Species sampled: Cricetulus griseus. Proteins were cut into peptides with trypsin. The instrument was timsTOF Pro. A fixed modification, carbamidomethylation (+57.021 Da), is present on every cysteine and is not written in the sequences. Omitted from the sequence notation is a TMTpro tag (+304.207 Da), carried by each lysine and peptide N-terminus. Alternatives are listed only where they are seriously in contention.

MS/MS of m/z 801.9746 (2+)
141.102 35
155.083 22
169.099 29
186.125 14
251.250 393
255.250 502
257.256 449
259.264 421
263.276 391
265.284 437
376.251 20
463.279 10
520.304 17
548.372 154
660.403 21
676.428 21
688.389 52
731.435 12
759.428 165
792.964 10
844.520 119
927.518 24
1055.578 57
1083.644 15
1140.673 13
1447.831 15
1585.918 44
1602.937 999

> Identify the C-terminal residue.
K, that is, lysine.

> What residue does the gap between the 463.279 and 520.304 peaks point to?
For a gap of 57.025, the match is glycine (G), with residue mass 57.021.

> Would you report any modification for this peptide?
No reportable modification.

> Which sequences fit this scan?
ASGPAAPAQPK [secure]

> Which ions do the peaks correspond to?
1602.937: prec; 759.428: b6; 548.372: y2; 844.520: y5; 1055.578: b9; 688.389: b5; 927.518: b8; 676.428: y3; 376.251: b1; 520.304: b3; 1083.644: y8; 1140.673: y9; 731.435: a6; 463.279: b2; 792.964: prec-H2O 2+

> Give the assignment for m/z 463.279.
At m/z 463.279 the ion is b2, which denotes the first 2 residues (AS), charge 1+.